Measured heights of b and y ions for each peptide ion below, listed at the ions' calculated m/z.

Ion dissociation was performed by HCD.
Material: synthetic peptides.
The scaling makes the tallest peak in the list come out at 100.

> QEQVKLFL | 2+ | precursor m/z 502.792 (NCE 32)
• 132.102;100 <y1>
• 258.108;53 <b2>
• 279.170;94 <y2>
• 386.167;14 <b3>
• 437.245;15 <b7^2>
• 485.235;7 <b4>
• 520.349;60 <y4>
• 619.418;20 <y5>
• 726.414;14 <b6>
• 747.476;12 <y6>
• 873.483;9 <b7>

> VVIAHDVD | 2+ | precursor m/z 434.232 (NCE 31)
• 134.045;16 <y1>
• 199.144;71 <b2>
• 233.113;2 <y2>
• 260.666;1 <b5^2>
• 312.228;3 <b3>
• 318.179;5 <b6^2>
• 335.164;3 <y6^2>
• 348.140;1 <y3>
• 485.199;100 <y4>
• 520.324;2 <b5>
• 556.236;56 <y5>
• 635.351;31 <b6>
• 669.320;97 <y6>
• 734.420;1 <b7>
• 768.389;30 <y7>

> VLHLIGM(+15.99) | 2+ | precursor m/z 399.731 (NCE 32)
• 166.053;51 <y1>
• 213.160;5 <b2>
• 223.075;46 <y2>
• 336.159;4 <y3>
• 350.219;100 <b3>
• 449.243;3 <y4>
• 463.303;31 <b4>
• 576.387;4 <b5>
• 586.302;6 <y5>
• 633.408;9 <b6>
• 699.386;3 <y6>

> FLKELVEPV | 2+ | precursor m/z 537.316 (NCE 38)
• 118.086;5 <y1>
• 215.139;100 <y2>
• 261.160;3 <b2>
• 389.255;2 <b3>
• 518.297;12 <b4>
• 631.381;6 <b5>
• 730.450;4 <b6>
• 859.492;2 <b7>

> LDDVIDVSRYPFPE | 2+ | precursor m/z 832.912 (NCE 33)
• 148.060;2 <y1>
• 229.118;11 <b2>
• 245.113;100 <y2>
• 344.145;63 <b3>
• 392.182;3 <y3>
• 443.214;20 <b4>
• 489.234;4 <y4>
• 507.267;2 <b9^2>
• 556.298;2 <b5>
• 652.298;3 <y5>
• 671.325;2 <b6>
• 808.399;6 <y6>
• 895.431;27 <y7>
• 994.499;18 <y8>
• 1013.526;9 <b9>
• 1109.526;40 <y9>
• 1176.589;7 <b10>
• 1222.610;30 <y10>
• 1273.642;1 <b11>
• 1321.679;3 <y11>
• 1420.711;18 <b12>
• 1436.706;2 <y12>

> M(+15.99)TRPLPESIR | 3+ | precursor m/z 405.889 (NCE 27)
• 175.119;10 <y1>
• 188.121;1 <y3^2>
• 203.099;3 <b3^2>
• 251.626;6 <b4^2>
• 288.203;5 <y2>
• 301.169;82 <y5^2>
• 308.168;7 <b5^2>
• 356.694;3 <b6^2>
• 375.235;54 <y3>
• 405.191;17 <b3>
• 484.288;15 <y8^2>
• 502.244;3 <b4>
• 504.278;57 <y4>
• 521.273;1 <b9^2>
• 534.812;18 <y9^2>
• 601.330;100 <y5>
• 615.328;53 <b5>
• 714.414;2 <y6>
• 811.467;5 <y7>

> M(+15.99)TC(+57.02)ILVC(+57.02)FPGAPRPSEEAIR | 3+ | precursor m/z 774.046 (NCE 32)
• 175.119;10 <y1>
• 249.090;19 <b2>
• 359.240;4 <y3>
• 409.121;23 <b3>
• 488.283;3 <y4>
• 522.205;8 <b4>
• 527.786;5 <y9^2>
• 591.815;3 <y11^2>
• 635.289;6 <b5>
• 640.341;27 <y12^2>
• 713.875;19 <y13^2>
• 734.358;2 <b6>
• 793.891;75 <y14^2>
• 801.410;5 <y7>
• 843.425;79 <y15^2>
• 899.967;100 <y16^2>
• 956.509;38 <y17^2>
• 957.511;15 <y8>
• 1036.524;39 <y18^2>
• 1087.048;5 <y19^2>

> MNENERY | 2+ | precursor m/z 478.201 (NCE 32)
• 182.081;10 <y1>
• 246.091;15 <b2>
• 338.182;15 <y2>
• 467.225;14 <y3>
• 581.268;42 <y4>
• 710.310;67 <y5>
• 824.353;100 <y6>

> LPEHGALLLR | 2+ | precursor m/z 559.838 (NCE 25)
• 175.119;5 <y1>
• 211.144;7 <b2>
• 288.203;2 <y2>
• 340.187;5 <b3>
• 390.248;26 <y7^2>
• 401.287;2 <y3>
• 454.769;15 <y8^2>
• 477.246;6 <b4>
• 503.296;100 <y9^2>
• 514.371;2 <y4>
• 534.267;2 <b5>
• 585.408;4 <y5>
• 605.304;2 <b6>
• 642.430;19 <y6>
• 718.388;1 <b7>
• 779.489;11 <y7>
• 831.472;2 <b8>
• 908.531;10 <y8>
• 944.556;2 <b9>
• 1005.584;2 <y9>

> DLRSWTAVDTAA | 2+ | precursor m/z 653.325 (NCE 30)
• 161.092;31 <y2>
• 262.140;7 <y3>
• 377.167;6 <y4>
• 380.193;2 <b6^2>
• 385.219;7 <b3>
• 415.711;18 <b7^2>
• 465.246;26 <b8^2>
• 472.251;4 <b4>
• 522.759;10 <b9^2>
• 573.283;25 <b10^2>
• 658.331;12 <b5>
• 759.378;22 <b6>
• 830.416;100 <b7>
• 929.484;68 <b8>
• 1044.511;56 <b9>
• 1145.559;19 <b10>

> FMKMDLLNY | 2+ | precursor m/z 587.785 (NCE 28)
• 182.081;73 <y1>
• 296.124;72 <y2>
• 383.685;6 <b6^2>
• 407.211;5 <b3>
• 409.208;6 <y3>
• 440.227;5 <b7^2>
• 497.248;7 <b8^2>
• 522.292;5 <y4>
• 538.252;7 <b4>
• 653.279;19 <b5>
• 766.363;87 <b6>
• 879.447;100 <b7>
• 896.455;36 <y7>
• 993.490;35 <b8>
• 1027.495;10 <y8>

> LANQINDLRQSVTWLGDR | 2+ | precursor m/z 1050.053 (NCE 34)
• 175.119;59 <y1>
• 347.167;12 <y3>
• 427.230;12 <b4>
• 460.251;6 <y4>
• 646.331;6 <y5>
• 665.865;100 <y11^2>
• 747.378;12 <y6>
• 933.479;6 <y8>
• 1061.537;12 <y9>
• 1924.988;18 <b17>